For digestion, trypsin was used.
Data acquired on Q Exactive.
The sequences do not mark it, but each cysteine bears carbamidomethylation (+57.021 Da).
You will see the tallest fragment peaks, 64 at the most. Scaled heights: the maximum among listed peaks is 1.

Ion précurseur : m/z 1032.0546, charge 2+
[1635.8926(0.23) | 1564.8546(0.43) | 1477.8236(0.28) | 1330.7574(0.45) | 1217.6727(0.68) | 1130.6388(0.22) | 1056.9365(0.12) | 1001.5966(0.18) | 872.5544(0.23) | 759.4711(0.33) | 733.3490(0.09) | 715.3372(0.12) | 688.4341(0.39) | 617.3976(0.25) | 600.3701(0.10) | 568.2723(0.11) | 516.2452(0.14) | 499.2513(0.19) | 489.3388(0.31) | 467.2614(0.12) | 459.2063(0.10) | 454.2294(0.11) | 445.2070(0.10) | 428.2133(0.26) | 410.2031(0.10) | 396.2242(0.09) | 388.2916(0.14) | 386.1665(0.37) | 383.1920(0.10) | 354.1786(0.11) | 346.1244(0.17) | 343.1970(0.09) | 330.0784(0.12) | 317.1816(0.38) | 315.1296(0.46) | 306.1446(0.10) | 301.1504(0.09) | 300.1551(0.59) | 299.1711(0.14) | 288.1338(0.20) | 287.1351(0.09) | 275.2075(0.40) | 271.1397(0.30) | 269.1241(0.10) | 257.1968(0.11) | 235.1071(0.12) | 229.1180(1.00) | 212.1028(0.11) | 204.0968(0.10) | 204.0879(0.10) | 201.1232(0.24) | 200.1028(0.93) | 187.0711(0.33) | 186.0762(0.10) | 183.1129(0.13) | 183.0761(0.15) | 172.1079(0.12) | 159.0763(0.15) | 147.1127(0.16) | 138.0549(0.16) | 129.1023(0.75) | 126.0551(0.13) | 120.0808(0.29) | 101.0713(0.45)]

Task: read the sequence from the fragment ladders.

The neutral mass is 2062.095 Da for the 2+ precursor at m/z 1032.0546.

y series, reading in from the C-terminus, initial value water plus a proton (19.018):
y1 147.1127: +128.0949 = K
y2 275.2075: +128.0948 = K
y3 388.2916: +113.0841 = L/I
y4 489.3388: +101.0472 = T
y5 617.3976: +128.0588 = Q
y6 688.4341: +71.0365 = A
y7 759.4711: +71.0370 = A
y8 872.5544: +113.0833 = L/I
y9 1001.5966: +129.0422 = E
y10 1130.6388: +129.0422 = E
y11 1217.6727: +87.0339 = S
y12 1330.7574: +113.0847 = L/I
y13 1477.8236: +147.0662 = F
y14 1564.8546: +87.0310 = S
y15 1635.8926: +71.0380 = A
From the last y ion to the whole peptide (MH+): 427.21 = a gap that this step does not resolve

Start at 1.007 (a proton) and follow the b series from the N-terminus:
b2 229.1180: +228.1107 = possibly D + L/I, or E + V, or M + P (order not shown)
b3 300.1551: +71.0371 = A
b4 428.2133: +128.0582 = Q
b5 499.2513: +71.0380 = A
b7 733.3490: +234.0977 = possibly A + Y, or F + S, or H + P (order not shown)

So far the sequence reads [228.1107 Da]AQASFLSEELAAQTLKK, with masses in place of the unread parts. I and L are not distinguished.

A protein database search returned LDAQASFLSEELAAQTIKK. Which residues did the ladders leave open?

228.1107 = LD (calculated 228.111)
Its calculated mass is 2062.095 Da, and the precursor gives 2062.095.

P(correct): 99%
Fragment assignments:
- y1, 147.1127
- y2, 275.2075
- y3, 388.2916
- y4, 489.3388
- y5, 617.3976
- y6, 688.4341
- y7, 759.4711
- y8, 872.5544
- y9, 1001.5966
- y10, 1130.6388
- y11, 1217.6727
- y12, 1330.7574
- y13, 1477.8236
- y14, 1564.8546
- y15, 1635.8926
- b2, 229.1180
- b3, 300.1551
- b4, 428.2133
- b5, 499.2513
- b7, 733.3490
- y1-18, 129.1023
- y2-18, 257.1968
- y5-17, 600.3701
- b4-18, 410.2031
- b6-18, 568.2723
- b7-18, 715.3372
- a2, 201.1232
- int(AS), 159.0763
- int(AQ-28), 172.1079
- int(DA), 187.0711
- int(AQ), 200.1028
- int(SF), 235.1071
- int(QAS-18), 269.1241
- int(AQA), 271.1397
- int(QAS), 287.1351
- int(ASF-18), 288.1338
- int(AQT), 301.1504
- int(ASF), 306.1446
- int(DAQ), 315.1296
- int(QTI), 343.1970
- int(SEE), 346.1244
- int(DAQA), 386.1665
- int(LSEE), 459.2063
- imm(Q), 101.0713
- imm(F), 120.0808